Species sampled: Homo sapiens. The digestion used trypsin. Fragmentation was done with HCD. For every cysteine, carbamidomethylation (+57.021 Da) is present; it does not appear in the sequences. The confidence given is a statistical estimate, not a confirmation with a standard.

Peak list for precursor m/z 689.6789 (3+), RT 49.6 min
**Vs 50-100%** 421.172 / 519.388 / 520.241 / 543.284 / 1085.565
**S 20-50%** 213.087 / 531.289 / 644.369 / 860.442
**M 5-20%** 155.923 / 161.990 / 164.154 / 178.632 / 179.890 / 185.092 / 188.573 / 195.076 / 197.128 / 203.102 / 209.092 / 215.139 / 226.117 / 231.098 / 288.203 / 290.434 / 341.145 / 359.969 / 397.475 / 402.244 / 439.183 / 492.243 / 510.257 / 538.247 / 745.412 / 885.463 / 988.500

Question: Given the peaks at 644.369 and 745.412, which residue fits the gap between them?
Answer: Gap 101.043: threonine (T), residue mass 101.048.

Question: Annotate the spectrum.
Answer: 402.24: y3; 531.29: y4; 644.37: y5; 745.41: y6; 860.44: y7; 988.50: y8; 1085.57: y9; 543.28: y9^2; 209.09: b2; 439.18: b4; 538.25: b5; 421.17: b4-H2O; 520.24: b5-H2O; 510.26: a5; 197.13: int LT-H2O; 203.10: int ET-CO; 213.09: int ET-H2O; 215.14: int LT; 226.12: int PQ; 231.10: int ET; 341.15: int PQD

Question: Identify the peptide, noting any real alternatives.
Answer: [Gln->pyro-Glu]-QPETVLTETPQDTIELNR (99%)

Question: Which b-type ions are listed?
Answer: b2, b4 and b5.